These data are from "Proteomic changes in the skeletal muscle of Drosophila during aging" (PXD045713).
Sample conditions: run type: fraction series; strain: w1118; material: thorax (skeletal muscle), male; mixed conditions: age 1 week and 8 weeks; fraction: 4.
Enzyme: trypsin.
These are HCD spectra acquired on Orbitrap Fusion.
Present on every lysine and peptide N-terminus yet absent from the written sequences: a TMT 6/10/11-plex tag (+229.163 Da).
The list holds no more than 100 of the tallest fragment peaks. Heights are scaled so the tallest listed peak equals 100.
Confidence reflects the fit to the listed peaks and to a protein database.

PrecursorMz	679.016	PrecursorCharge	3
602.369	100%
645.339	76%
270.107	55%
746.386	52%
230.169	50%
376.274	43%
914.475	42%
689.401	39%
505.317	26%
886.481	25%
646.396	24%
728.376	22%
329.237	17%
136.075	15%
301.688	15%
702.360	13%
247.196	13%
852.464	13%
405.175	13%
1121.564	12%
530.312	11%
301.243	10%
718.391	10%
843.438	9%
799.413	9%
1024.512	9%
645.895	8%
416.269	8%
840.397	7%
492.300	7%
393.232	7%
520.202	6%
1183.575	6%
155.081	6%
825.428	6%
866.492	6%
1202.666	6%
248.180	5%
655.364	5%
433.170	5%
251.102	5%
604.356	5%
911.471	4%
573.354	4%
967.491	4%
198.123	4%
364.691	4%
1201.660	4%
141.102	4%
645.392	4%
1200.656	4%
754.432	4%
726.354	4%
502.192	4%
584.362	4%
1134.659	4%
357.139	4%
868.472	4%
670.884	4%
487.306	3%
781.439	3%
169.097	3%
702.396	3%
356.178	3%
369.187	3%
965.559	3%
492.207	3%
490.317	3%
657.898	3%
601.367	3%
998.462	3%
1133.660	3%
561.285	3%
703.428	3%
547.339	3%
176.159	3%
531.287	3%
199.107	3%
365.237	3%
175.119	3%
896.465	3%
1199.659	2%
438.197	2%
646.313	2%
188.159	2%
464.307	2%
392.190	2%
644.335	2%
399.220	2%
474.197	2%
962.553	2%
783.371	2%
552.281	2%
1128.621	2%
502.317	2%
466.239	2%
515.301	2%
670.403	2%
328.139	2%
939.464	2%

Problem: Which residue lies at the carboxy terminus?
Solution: K (lysine).

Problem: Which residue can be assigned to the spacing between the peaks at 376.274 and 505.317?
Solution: They sit 129.043 apart, and that matches glutamate (E) (residue mass 129.043).

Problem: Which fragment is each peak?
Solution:
y(1) 376.274
y(2) 505.317
y(3) 602.369
y(3)²⁺ 301.688
y(4) 689.401
y(5) 852.464
y(6) 967.491
y(7) 1024.512
y(8) 1121.564
y(8)²⁺ 561.285
b(1) 329.237
b(2) 416.269
b(3) 530.312
b(4) 645.339
b(5) 746.386
b(6) 843.438
b(7) 914.475
b(10) 1183.575
y(2)-H2O 487.306
y(3)-H2O 584.362
y(8)-H2O²⁺ 552.281
b(5)-H2O 728.376
b(6)-H2O 825.428
b(7)-H2O 896.465
a(1) 301.243
a(3) 502.317
a(5) 718.391
a(7) 886.481
int. PA-CO 141.102
int. PG 155.081
int. PA 169.097
int. TP 199.107
int. YS 251.102
int. PGD 270.107
int. PGDY 433.170
int. PAPGD 438.197
int. PGDYS 520.202
imm. Y 136.075
cleaved tag 230.169

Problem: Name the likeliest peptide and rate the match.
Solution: VSNDTPAPGDYSPEK
Probability correct: 0.99

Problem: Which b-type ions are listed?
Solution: b1, b2, b3, b4, b5, b6, b7 and b10.

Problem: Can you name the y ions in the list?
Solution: y1, y2, y3, y4, y5, y6, y7 and y8.

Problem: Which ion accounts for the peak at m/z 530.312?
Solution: m/z 530.312 is labelled b(3), which refers to the first 3 residues (VSN), charge 1+.